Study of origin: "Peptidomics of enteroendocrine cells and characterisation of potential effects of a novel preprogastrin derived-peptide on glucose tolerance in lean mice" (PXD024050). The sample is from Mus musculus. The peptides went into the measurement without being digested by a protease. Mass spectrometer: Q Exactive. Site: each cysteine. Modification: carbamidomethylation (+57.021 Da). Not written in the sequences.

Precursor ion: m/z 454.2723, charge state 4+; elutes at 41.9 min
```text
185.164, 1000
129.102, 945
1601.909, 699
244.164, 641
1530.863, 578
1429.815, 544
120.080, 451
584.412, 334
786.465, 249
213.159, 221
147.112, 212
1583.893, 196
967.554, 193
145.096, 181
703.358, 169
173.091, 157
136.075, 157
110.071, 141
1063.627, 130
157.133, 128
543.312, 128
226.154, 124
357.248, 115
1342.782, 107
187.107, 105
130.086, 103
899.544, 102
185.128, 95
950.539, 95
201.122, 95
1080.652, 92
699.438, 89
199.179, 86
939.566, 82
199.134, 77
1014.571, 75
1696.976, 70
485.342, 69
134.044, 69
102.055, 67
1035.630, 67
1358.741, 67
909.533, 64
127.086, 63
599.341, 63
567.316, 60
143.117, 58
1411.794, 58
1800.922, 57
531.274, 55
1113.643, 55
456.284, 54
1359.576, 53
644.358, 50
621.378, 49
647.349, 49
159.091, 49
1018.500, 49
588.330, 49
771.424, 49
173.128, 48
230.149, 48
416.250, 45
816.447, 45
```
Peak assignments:
147.112	y(1)
244.164	y(2)
357.248	y(3)
485.342	y(4)
584.412	y(5)
699.438	y(6)
786.465	y(7)
899.544	y(8)
1014.571	y(9)
1113.643	y(10)
621.378	y(11)++
1342.782	y(12)
1429.815	y(13)
1530.863	y(14)
1601.909	y(15)
213.159	b(2)
129.102	y(1)-H2O
130.086	y(1)-NH3
226.154	y(2)-H2O
1411.794	y(13)-H2O
1583.893	y(15)-H2O
1696.976	y(16)-H2O
185.164	a(2)
145.096	AT-CO internal
157.133	IA-CO internal
173.091	AT internal
173.128	IS-CO internal
185.128	IA internal
201.122	IS internal
230.149	TK internal
416.250	STKV internal
Leading candidate: VIATSTKVDISDVKIPK
Probability correct: 0.99
Formula: C81H144N20O26; Monoisotopic mass: 1813.0561 Da; Precursor mass error: +2.2 ppm; Matched intensity: 71%; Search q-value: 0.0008; Species: Mus musculus; Order taken from the database: V1-I2